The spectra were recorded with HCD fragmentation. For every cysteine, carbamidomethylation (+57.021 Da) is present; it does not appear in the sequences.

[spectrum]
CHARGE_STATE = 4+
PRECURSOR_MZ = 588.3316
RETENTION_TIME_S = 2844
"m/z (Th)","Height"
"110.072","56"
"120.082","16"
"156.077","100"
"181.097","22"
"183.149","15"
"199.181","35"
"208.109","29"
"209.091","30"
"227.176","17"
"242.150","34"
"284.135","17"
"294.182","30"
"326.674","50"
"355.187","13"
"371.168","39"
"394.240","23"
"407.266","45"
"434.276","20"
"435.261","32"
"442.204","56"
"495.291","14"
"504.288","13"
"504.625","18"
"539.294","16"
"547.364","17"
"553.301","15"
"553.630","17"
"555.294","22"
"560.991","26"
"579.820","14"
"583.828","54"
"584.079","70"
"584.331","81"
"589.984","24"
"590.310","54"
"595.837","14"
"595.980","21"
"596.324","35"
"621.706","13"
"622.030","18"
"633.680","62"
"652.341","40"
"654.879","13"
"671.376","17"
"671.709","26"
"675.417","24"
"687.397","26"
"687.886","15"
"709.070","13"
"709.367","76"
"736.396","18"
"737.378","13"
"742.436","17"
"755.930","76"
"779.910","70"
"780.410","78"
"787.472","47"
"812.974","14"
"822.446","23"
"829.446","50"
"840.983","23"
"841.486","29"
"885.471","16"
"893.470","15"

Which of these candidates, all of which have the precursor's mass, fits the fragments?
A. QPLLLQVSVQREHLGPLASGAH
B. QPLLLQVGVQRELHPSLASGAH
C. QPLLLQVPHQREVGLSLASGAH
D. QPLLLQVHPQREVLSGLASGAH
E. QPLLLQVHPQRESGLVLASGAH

Result: A, QPLLLQVSVQREHLGPLASGAH.

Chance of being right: 0.99
Fragment matches:
  156.077 y1
  284.135 y3
  371.168 y4
  442.204 y5
  555.294 y6
  652.341 y7
  326.674 y7^2+
  709.367 y8
  355.187 y8^2+
  822.446 y9
  736.396 y14^2+
  779.910 y15^2+
  829.446 y16^2+
  553.301 y16^3+
  893.470 y17^2+
  595.980 y17^3+
  633.680 y18^3+
  671.376 y19^3+
  709.070 y20^3+
  208.109 b2-H2O
  209.091 b2-NH3
  434.276 b4-H2O
  435.261 b4-NH3
  547.364 b5-H2O
  675.417 b6-H2O
  687.397 b12-H2O^2+
  687.886 b12-NH3^2+
  755.930 b13-H2O^2+
  812.974 b14-NH3^2+
  840.983 b15-H2O^2+
  841.486 b15-NH3^2+
  583.828 precursor-H2O^4+
  584.079 precursor-NH3^4+
  199.181 internal LL-CO
  227.176 internal LL
  242.150 internal LQ
  110.072 immonium H
  553.630 y16^3+ M+1
  584.331 precursor-NH3^4+ M+1
  671.709 y19^3+ M+1
  780.410 y15^2+ M+1